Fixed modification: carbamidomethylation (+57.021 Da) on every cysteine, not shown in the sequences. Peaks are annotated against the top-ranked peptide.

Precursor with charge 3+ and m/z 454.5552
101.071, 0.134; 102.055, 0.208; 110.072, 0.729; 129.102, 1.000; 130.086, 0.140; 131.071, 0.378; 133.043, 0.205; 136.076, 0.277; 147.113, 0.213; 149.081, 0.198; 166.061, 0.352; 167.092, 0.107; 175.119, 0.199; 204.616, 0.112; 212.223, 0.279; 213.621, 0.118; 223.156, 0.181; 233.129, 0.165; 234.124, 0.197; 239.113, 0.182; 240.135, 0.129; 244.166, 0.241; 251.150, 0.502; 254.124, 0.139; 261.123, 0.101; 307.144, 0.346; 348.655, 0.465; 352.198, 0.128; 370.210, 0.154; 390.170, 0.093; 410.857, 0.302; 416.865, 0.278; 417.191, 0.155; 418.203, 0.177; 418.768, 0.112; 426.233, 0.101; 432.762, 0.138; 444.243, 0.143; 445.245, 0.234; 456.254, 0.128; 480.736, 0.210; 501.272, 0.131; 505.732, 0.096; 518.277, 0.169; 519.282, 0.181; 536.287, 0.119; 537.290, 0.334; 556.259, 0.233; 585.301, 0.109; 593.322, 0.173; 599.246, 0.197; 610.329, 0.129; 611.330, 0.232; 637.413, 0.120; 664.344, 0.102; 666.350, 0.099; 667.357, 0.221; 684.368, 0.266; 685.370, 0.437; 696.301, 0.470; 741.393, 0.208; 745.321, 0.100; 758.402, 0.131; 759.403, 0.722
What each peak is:
y1-H2O: 129.102
H immonium: 110.072
b2: 251.150
y5: 696.301
y5++: 348.655
y2: 307.144
Y immonium: 136.076
y9++: 556.259
y1: 147.113
E immonium: 102.055
C(cam) immonium: 133.043
y4: 599.246
a2: 223.156
y1-NH3: 130.086
b3: 352.198
b6: 666.350
y8++: 505.732
Sequence: IHTGEKPYECK [high]
Mods: only the fixed ones
Mass error: -0.6 ppm
Cleavages seen: 6 of 10
Precursor neutral mass: 1360.644 Da

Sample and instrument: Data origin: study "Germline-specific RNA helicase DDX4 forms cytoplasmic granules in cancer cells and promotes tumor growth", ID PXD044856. Taxon: Homo sapiens. Sample details: treatment: control IgG immunoprecipitation; extract: immunoprecipitate. The protein sample was treated with trypsin for digestion. The instrument in this experiment was LTQ Orbitrap Elite; ions were fragmented by HCD.